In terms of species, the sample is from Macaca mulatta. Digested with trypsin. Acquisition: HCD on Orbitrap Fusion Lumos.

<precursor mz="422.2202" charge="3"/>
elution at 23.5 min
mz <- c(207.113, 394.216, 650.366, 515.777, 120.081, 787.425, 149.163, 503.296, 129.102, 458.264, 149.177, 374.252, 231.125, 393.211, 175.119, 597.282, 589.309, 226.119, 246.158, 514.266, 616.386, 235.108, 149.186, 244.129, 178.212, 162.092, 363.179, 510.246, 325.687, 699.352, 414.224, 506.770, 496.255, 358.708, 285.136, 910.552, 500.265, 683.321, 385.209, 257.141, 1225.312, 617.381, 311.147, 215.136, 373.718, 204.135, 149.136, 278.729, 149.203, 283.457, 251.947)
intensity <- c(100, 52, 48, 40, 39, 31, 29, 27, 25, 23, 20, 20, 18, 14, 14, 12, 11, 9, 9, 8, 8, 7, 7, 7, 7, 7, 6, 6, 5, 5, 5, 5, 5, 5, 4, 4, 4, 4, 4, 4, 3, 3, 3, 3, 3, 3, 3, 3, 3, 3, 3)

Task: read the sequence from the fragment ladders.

A precursor at m/z 422.2202 with charge 3+ means a neutral mass of 1263.639 Da.

With water plus a proton (19.018) as the starting point, the y ladder from the C-terminus reads:
y1 175.119: +156.101 = R
y2 246.158: +71.039 = A
y3 374.252: +128.094 = K
y4 503.296: +129.044 = E
y5 650.366: +147.070 = F
y6 787.425: +137.059 = H
Whole peptide (MH+) minus the last y ion: 477.22 = an unread stretch

Sequence with mass gaps: (477.22 Da)HFEKAR.

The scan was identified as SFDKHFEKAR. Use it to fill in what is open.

SFDK accounts for the 477.22 gap (calc. 477.222).
Total: 1263.636 Da calculated, 1263.639 Da from the precursor.

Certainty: 99%
What each peak is: y1 (175.119), y2 (246.158), y3 (374.252), y4 (503.296), y5 (650.366), y5^2 (325.687), y6 (787.425), y6^2 (394.216), y7^2 (458.264), y8^2 (515.777), y9^2 (589.309), y9^3 (393.211), b2 (235.108), y6-18^2 (385.209), y8-18^2 (506.770), b5-18 (597.282), a2 (207.113), internal DK (244.129), internal HF-28 (257.141), internal HF (285.136), immonium F (120.081)